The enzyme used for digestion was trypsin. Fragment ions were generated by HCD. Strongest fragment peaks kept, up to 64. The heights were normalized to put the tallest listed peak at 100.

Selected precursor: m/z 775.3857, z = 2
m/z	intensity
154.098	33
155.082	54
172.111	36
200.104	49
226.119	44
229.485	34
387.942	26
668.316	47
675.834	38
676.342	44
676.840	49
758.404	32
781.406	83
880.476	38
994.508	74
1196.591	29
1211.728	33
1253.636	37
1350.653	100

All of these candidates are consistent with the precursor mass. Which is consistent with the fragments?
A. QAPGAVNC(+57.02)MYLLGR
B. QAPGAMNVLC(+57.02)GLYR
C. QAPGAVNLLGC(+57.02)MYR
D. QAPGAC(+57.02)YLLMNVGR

B, namely QAPGAMNVLC(+57.02)GLYR. b and y ions matched to peaks: 5 for A, 9 for B, 5 for C and 5 for D.

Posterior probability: 95%
Peak annotations:
- 668.316: y5
- 781.406: y6
- 880.476: y7
- 994.508: y8
- 1196.591: y10
- 1253.636: y11
- 1350.653: y12
- 675.834: y12²⁺
- 200.104: b2
- 172.111: a2
- 155.082: internal-PG
- 226.119: internal-APG
- 676.342: y12²⁺+i
- 676.840: y12²⁺+2i